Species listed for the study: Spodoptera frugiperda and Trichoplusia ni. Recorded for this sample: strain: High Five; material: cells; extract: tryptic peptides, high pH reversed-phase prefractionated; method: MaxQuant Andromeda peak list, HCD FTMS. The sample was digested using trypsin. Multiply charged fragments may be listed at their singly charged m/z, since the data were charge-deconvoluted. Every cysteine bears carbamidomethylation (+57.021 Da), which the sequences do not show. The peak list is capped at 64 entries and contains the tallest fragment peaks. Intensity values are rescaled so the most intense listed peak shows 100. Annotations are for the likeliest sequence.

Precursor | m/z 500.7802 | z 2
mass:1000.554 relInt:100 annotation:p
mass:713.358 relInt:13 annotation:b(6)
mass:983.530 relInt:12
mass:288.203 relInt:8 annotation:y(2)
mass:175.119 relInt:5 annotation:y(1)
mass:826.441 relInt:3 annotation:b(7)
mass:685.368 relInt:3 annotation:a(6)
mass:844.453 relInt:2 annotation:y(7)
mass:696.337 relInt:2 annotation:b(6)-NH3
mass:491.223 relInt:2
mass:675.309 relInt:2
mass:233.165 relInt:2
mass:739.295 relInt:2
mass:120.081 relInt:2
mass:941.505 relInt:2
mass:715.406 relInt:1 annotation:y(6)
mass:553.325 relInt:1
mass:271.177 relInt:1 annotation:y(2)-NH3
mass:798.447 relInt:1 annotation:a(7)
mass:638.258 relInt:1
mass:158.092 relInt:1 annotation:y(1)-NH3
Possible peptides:
1) REQLGELR - confident
Modifications: none
Chemical formula: C41H73N15O14
Theoretical neutral mass: 999.5461 Da
Precursor mass error: -0.3 ppm
Intensity explained: 84%
Neutral mass: 999.546 Da
Order not fixed by the main ion series: Q3-E6